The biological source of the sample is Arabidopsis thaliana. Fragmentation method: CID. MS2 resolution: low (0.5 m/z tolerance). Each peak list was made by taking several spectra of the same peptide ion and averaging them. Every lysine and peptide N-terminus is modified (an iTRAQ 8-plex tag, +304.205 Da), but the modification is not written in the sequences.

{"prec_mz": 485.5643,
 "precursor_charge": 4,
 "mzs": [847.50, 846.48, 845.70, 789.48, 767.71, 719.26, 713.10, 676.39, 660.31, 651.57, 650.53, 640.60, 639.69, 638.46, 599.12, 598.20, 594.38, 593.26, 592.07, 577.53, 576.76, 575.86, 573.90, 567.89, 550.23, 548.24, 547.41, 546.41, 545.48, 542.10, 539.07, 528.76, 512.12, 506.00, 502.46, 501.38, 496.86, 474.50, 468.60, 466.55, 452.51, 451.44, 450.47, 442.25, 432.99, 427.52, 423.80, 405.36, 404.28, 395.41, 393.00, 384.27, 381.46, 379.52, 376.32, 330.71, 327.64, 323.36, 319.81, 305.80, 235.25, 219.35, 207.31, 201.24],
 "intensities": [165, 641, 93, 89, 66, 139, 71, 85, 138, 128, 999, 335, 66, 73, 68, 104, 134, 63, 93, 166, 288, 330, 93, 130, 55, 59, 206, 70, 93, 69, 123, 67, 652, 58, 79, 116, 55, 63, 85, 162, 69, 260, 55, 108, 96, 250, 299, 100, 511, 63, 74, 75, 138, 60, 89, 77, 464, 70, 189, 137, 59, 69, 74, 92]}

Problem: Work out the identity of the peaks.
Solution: 451.44 [y(1)], 575.86 [y(5)++], 640.60 [y(6)++], 427.52 [y(6)+++], 660.31 [b(3)], 789.48 [b(4)], 395.41 [b(4)++], 846.48 [b(5)], 423.80 [b(5)++], 547.41 [b(2) or y(4)++], 452.51 [y(1) isotope], 847.50 [b(5) isotope]

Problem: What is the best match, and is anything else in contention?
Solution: {"ELIEGLPKK": "99%"}

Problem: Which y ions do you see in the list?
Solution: y1, y5 and y6.